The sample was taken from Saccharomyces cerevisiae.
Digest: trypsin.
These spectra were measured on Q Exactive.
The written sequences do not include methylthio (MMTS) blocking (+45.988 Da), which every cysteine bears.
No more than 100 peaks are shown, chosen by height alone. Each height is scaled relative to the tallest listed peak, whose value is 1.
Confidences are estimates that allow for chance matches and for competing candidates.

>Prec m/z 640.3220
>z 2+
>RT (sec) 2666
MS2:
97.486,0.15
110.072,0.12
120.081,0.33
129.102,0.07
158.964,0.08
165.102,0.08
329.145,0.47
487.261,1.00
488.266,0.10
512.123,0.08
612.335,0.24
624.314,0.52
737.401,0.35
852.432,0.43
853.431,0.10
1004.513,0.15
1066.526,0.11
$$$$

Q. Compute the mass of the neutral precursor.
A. First m/z − 1.00728, then × 2: 1278.629 Da.

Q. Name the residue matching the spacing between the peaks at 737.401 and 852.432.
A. A gap of 115.031 fits aspartate (D), residue mass 115.027.

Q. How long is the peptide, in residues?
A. The peptide is 11 residues long.

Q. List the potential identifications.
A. {"VNDVDIHPTNR": 0.99}

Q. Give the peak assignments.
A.
- y4, 487.261
- y5, 624.314
- b3, 329.145
- y7, 852.432
- y6, 737.401
- imm(H), 110.072
- y9, 1066.526
- y7 M+1, 853.431
- y4 M+1, 488.266